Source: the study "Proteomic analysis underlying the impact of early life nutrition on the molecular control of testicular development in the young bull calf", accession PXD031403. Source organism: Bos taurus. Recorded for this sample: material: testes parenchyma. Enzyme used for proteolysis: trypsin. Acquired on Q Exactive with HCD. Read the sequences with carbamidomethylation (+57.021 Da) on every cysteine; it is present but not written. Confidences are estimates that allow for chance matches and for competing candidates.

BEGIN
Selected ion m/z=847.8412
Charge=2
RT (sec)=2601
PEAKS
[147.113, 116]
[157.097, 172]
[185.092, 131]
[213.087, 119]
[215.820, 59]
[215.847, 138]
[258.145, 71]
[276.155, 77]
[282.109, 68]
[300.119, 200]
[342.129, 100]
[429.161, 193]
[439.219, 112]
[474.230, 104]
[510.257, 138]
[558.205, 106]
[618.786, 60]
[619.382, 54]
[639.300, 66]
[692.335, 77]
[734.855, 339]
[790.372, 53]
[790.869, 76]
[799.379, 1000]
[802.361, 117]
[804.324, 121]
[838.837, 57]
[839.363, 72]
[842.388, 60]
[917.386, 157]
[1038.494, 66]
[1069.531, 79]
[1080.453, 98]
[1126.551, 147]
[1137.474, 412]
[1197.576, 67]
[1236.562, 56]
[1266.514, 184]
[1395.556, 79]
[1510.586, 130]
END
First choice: SPDEEGYDYEAYEK
How sure: almost certain, 99%
Competing matches: none found
Modifications: none
Calculated mass: 1693.6631 Da
Matched intensity: 55%
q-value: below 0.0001
Precursor neutral mass: 1693.668 Da
Stretches of unproven order: none
Annotated peaks:
147.113 y1
157.097 a2
185.092 b2
213.087 internal-PD
258.145 y2-H2O
276.155 y2
282.109 b3-H2O
300.119 b3
342.129 internal-PDE
429.161 b4
439.219 y3
510.257 y4
558.205 b5
639.300 y5
802.361 y6
804.324 y13^2+
838.837 parent-H2O^2+
917.386 y7
1080.453 y8
1137.474 y9
1266.514 y10
1395.556 y11
1510.586 y12